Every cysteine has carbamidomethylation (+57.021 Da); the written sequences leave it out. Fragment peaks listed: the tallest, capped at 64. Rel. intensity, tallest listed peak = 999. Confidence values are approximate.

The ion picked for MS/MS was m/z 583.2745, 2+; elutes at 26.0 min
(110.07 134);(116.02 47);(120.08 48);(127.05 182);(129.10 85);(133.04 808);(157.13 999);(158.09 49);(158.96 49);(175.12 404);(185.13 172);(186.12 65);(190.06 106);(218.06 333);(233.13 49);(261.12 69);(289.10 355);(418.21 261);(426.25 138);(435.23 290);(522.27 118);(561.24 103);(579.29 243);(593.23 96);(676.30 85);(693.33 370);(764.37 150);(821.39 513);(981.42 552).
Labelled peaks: y1+ +R at 175.12 | y3+ +PY at 435.23 | y4+ +S at 522.27 | y5+ +G at 579.29 | y6+ +N at 693.33 | y7+ +A at 764.37 | y8+ +G at 821.39 | y9+ +C at 981.42 | b2+ +AI at 185.13 | y1-NH3+ at 158.09 | y3-NH3+ at 418.21 | y6-NH3+ at 676.30 | a2+ at 157.13 | internal CG-CO at 190.06 | internal CG at 218.06 | internal PY-CO at 233.13 | internal PY at 261.12 | internal CGA at 289.10 | imm C(cam) at 133.04
Candidate: AICGANGSPYR
Confidence: very high
Mods: only the fixed ones
Formula: C48H76N16O16S
Theoretical neutral mass: 1164.5346 Da
Explained intensity: 86%
Protein match: Angiogenin (Ang, P21570)
Observed mass: 1164.534 Da
Residues whose order the peaks leave open: A1-I2, P9-Y10

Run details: Sample source (organism): Mus musculus. Conditions of this sample: strain: CD1; material: plasma; extract: heparin-bound fraction; health: normal pancreas. The proteins had been digested by trypsin. Spectra were acquired on Q Exactive.